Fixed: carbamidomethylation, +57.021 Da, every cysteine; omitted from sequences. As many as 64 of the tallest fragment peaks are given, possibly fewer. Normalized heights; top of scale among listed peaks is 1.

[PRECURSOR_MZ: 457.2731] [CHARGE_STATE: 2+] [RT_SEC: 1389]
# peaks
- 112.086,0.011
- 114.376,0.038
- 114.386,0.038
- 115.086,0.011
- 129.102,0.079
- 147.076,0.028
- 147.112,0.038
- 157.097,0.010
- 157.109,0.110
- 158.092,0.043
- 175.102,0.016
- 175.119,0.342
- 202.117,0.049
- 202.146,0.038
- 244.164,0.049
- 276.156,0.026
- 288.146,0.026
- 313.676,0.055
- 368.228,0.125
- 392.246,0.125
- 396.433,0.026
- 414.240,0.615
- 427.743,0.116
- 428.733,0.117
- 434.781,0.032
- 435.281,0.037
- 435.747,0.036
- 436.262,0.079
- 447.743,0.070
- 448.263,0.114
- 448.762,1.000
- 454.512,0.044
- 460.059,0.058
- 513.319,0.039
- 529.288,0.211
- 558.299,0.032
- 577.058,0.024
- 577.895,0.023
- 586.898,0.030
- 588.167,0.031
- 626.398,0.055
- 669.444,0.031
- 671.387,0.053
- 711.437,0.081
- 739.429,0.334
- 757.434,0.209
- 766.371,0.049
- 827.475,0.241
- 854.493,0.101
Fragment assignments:
- immonium R-NH3, 112.09
- y1-H2O, 157.11
- y1-NH3, 158.09
- y1, 175.12
- b2, 288.15
- b6^2, 313.68
- y3-NH3, 368.23
- parent-H2O^2, 448.26
- parent-NH3^2, 448.76
- y5, 513.32
- b5, 529.29
- y6, 626.40
- a7, 711.44
- b7, 739.43
- y7, 757.43
Candidates, best first:
1. RMLGAPLR | firm, 99%
Molecular formula: C39H72N14O9S
Theoretical neutral mass: 912.5327 Da
Backbone bonds with an ion: 6 of 7
Observed mass: 912.532 Da
Order not shown by the fragments: G4-A5

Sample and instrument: Experimental condition: run type: standard. Ion dissociation was performed by HCD. No biological sample was used; the peptides were synthesised.